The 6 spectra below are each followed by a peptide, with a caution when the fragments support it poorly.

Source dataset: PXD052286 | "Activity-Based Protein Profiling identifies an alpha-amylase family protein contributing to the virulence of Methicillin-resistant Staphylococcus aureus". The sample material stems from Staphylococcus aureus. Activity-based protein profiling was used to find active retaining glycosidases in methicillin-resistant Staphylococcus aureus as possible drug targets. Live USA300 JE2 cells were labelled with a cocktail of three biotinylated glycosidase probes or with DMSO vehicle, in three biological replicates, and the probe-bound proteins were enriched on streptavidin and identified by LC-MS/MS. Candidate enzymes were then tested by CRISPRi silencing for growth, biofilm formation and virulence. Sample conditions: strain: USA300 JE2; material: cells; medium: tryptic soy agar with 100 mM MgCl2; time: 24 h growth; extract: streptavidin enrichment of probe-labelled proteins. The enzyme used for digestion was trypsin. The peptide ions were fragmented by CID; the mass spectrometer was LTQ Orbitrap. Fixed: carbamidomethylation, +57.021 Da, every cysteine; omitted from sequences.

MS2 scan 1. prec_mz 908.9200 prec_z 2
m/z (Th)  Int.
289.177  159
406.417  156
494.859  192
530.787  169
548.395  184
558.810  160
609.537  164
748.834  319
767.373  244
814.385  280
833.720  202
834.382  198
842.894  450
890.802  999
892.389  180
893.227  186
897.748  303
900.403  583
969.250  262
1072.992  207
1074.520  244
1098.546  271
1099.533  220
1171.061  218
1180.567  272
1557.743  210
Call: unassigned

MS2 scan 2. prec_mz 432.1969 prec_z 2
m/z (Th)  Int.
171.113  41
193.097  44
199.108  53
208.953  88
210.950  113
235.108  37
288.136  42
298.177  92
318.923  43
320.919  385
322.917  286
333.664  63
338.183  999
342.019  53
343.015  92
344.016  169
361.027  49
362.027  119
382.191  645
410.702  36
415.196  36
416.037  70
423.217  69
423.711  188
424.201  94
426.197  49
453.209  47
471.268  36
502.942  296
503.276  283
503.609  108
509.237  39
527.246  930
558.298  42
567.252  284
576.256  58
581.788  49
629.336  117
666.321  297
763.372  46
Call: no peptide assigned

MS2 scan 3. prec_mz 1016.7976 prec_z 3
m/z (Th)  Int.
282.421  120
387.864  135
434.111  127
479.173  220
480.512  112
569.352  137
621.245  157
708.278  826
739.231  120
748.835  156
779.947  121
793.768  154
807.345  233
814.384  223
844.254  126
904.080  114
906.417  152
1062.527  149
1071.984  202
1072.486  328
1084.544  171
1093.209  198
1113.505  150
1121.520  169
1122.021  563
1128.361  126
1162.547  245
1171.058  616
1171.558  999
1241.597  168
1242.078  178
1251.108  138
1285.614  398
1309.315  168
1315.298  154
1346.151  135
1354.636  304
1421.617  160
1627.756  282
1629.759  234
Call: not identified

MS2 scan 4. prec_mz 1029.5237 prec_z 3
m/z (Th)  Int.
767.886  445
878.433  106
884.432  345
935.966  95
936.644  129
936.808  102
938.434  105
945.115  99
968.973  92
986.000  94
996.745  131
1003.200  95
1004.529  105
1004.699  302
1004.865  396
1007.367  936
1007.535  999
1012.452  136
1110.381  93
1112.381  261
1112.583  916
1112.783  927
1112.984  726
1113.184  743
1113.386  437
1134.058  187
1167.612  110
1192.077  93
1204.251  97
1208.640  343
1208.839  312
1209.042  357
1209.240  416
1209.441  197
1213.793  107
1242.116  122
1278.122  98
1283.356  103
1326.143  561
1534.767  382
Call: unidentified

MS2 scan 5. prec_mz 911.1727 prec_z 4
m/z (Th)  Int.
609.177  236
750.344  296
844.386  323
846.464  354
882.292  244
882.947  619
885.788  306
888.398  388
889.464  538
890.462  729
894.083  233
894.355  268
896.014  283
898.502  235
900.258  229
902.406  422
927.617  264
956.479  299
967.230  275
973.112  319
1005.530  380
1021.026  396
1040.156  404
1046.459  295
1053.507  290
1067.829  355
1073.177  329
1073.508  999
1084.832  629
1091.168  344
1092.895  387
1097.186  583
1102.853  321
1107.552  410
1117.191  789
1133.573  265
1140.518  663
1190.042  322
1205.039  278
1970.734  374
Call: unassigned

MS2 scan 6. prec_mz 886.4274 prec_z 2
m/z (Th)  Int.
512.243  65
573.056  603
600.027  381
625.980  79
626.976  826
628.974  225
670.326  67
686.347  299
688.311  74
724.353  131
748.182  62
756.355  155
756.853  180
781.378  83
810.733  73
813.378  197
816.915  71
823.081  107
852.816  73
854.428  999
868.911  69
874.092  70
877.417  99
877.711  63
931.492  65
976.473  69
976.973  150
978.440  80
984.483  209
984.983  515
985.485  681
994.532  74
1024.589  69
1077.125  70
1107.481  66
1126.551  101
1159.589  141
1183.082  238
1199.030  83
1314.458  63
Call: FIGPHLEHLDM[Oxidation]FGDK
ID confidence: 0.90
Mods: oxidation on M11; Theoretical neutral mass: 1770.8399 Da; Mass error: +0.2 ppm; Cleavages seen: 5 of 14; Species: Staphylococcus aureus; Residues whose order the peaks leave open: F1-I2, G3-L6, H8-D10, M11-D14
Ion assignments: {"precursor-CH4SO++": 854.428, "b14++": 813.378, "y13++ iso1": 756.853, "y13++": 756.355, "b10": 1159.589, "y13-CH4SO++": 724.353, "y8": 978.440, "y9": 1107.481}